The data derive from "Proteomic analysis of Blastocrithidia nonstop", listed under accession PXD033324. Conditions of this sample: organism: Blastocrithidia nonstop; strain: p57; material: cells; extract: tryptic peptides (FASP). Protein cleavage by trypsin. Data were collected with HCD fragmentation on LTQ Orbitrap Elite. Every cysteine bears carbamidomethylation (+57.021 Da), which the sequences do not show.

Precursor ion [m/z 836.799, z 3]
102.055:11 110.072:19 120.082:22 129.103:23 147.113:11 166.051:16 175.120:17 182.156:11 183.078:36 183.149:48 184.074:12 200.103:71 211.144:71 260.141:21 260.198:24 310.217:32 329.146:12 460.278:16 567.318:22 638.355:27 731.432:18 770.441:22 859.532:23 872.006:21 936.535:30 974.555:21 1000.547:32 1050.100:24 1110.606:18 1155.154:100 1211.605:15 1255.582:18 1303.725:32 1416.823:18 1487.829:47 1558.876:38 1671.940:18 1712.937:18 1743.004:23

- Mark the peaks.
  1155.15 (y(22)(2+)); 211.14 (internal PL); 200.10 (b(2)); 183.15 (internal PL-CO); 1487.83 (y(14)); 1558.88 (y(15)); 183.08 (b(2)-NH3); 1303.73 (y(12)); 1000.55 (y(19)(2+)); 936.54 (y(18)(2+)); 638.36 (internal PLVQEA); 260.20 (y(2)); 1050.10 (y(20)(2+)); 1743.00 (y(17)); 129.10 (y(1)-H2O); 859.53 (y(8)); 567.32 (internal PLVQE); 770.44 (y(22)(3+)); 974.56 (y(9)); 872.01 (y(17)(2+)); 731.43 (y(7)); 1671.94 (y(16)); 460.28 (y(4)); 329.15 (internal QEA); 147.11 (y(1)); 102.06 (immonium E)

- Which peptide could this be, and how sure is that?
  AQPLVQEALAALDTLDKASIAELK (99%)